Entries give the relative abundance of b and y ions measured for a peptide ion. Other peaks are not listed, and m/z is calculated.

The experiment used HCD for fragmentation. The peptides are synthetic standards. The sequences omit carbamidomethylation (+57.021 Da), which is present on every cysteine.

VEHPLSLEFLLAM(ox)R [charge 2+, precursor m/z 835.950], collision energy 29
175.119 5 y1
366.177 100 b3
393.191 5 y3
463.230 2 b4
506.276 5 y4
576.314 8 b5
653.365 15 y11^2
663.346 6 b6
721.895 35 y12^2
766.428 3 y6
786.416 2 y13^2
895.471 8 y7
1008.555 3 y8
1095.587 14 y9
1208.671 10 y10
1278.709 2 b11
1305.724 54 y11

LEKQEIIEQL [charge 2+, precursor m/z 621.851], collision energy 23
132.102 9 y1
243.134 55 b2
260.160 57 y2
389.203 41 y3
427.753 5 b7^2
492.274 25 b8^2
499.287 17 b4
500.787 27 y8^2
502.287 27 y4
556.303 68 b9^2
565.309 2 y9^2
615.371 9 y5
628.330 22 b5
741.414 81 b6
744.414 2 y6
854.498 100 b7
872.472 5 y7
983.541 74 b8
1000.567 29 y8
1111.599 15 b9
1129.610 6 y9

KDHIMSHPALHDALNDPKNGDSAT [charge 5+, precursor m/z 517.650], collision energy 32
120.066 100 y1
191.103 4 y2
244.129 7 b2
313.160 3 b5^2
381.188 7 b3
395.190 2 y8^2
423.217 7 b11^3
425.205 17 b7^2
461.559 43 b12^3
485.238 37 b13^3
494.272 7 b4
509.250 10 b9^2
522.933 6 b14^3
560.947 10 b15^3
565.792 8 b10^2
599.290 70 b16^3
625.313 8 b5
631.641 7 b17^3
634.322 8 b11^2
674.339 4 b18^3
691.835 9 b12^2
712.345 6 b6
712.353 6 b19^3
727.354 26 b13^2
731.360 3 b20^3
783.896 8 b14^2
840.917 4 b15^2
849.404 12 b7
898.431 28 b16^2
1130.578 3 b10

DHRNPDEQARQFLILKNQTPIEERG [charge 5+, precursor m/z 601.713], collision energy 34
181.095 2 y3^2
205.101 2 b3^2
232.140 5 y2
253.093 11 b2
262.122 7 b4^2
310.649 4 b5^2
350.685 23 y6^2
361.183 15 y3
368.162 16 b6^2
391.207 4 y10^3
409.194 3 b3
432.683 6 b7^2
449.876 7 b11^3
490.226 29 y4
496.713 3 b8^2
498.899 12 b12^3
523.237 8 b4
536.594 7 b13^3
574.289 5 b14^3
586.307 5 y10^2
603.310 21 y5
620.290 4 b5
654.682 3 b16^3
674.311 10 b11^2
700.362 100 y6
747.845 18 b12^2
801.410 13 y7
801.416 13 b20^3
804.387 26 b13^2
860.929 20 b14^2
917.471 13 b15^2
1043.512 4 y9

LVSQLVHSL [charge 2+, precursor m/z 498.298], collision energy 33
110.071 22 Imm-H
132.102 8 y1
213.160 47 b2
219.134 7 y2
300.192 5 b3
356.193 100 y3
428.250 17 b4
432.751 3 b8^2
441.756 3 y8^2
455.261 25 y4
541.334 2 b5
568.345 20 y5
696.404 7 y6
783.436 100 y7
864.494 2 b8
882.504 16 y8

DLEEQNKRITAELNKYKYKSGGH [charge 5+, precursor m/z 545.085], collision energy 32
156.077 100 y1
213.098 3 y2
229.118 23 b2
270.120 3 y3
324.659 2 y6^2
356.526 3 y9^3
357.152 15 y4
358.161 5 b3
376.200 5 b9^3
388.706 3 y7^2
432.235 5 y11^3
470.238 8 y8^2
485.247 6 y5
514.270 2 b13^3
534.285 9 y9^2
570.305 3 y15^3
591.307 15 y10^2
647.849 8 y11^2
648.310 16 y6
665.037 4 y17^3
703.052 6 y18^3
712.370 4 y12^2
714.360 8 b12^2
745.738 10 y19^3
747.889 4 y13^2
776.405 7 y7
798.412 5 y14^2
939.468 5 y8

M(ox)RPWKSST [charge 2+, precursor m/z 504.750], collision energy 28
120.066 36 y1
207.098 41 y2
294.130 18 y3
304.144 27 b2
358.189 19 b5^2
401.705 74 b6^2
422.225 35 y4
445.221 77 b7^2
587.276 61 b4
705.357 29 y6
715.371 100 b5
802.403 28 b6

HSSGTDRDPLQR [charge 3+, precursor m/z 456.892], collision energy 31
175.119 19 y1
225.098 19 b2
257.161 5 y4^2
303.178 3 y2
371.167 4 b7^2
392.725 15 y6^2
428.681 16 b8^2
450.238 2 y7^2
477.207 2 b9^2
513.314 52 y4
529.273 6 y9^2
533.749 5 b10^2
572.789 40 y10^2
585.226 2 b6
597.779 4 b11^2
616.305 100 y11^2

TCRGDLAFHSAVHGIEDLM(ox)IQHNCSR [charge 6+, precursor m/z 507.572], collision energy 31
175.119 22 y1
262.151 5 y2
295.621 6 b5^2
337.145 21 y5^2
352.163 5 b6^2
401.175 5 y6^2
422.182 8 y3
457.717 32 y7^2
484.898 20 b13^3
503.905 24 b14^3
529.745 13 b9^2
531.234 34 y8^2
536.225 49 y4
573.261 14 b10^2
584.614 7 b16^3
590.235 24 b5
608.780 22 b11^2
622.957 100 b17^3
645.290 8 y10^2
658.314 36 b12^2
661.644 14 y17^3
673.283 81 y5
703.319 13 b6
709.811 22 y11^2
726.844 6 b13^2
755.354 14 b14^2
756.353 13 y19^3
774.356 21 b7
794.864 13 y13^2
801.342 28 y6
914.426 8 y7
921.425 10 b8

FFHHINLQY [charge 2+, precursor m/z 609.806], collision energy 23
182.081 12 y1
295.144 3 b2
310.140 14 y2
398.698 13 b6^2
423.224 3 y3
432.203 4 b3
455.240 31 b7^2
462.738 3 y7^2
519.269 100 b8^2
536.272 1 y8^2
537.267 2 y4
569.262 7 b4
650.351 1 y5
682.346 13 b5
787.410 2 y6
796.389 20 b6
909.473 42 b7
924.469 6 y7
1037.532 14 b8

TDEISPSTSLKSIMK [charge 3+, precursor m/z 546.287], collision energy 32
147.113 17 y1
217.082 50 b2
278.153 10 y2
346.124 24 b3
391.237 1 y3
403.744 1 y7^2
454.268 1 y8^2
478.269 17 y4
497.784 7 y9^2
546.310 100 y10^2
589.826 74 y11^2
606.364 8 y5
646.368 11 y12^2
710.889 8 y13^2
719.448 4 y6
768.403 7 y14^2
806.480 12 y7
907.528 11 y8
994.560 16 y9
1091.613 22 y10
1178.645 11 y11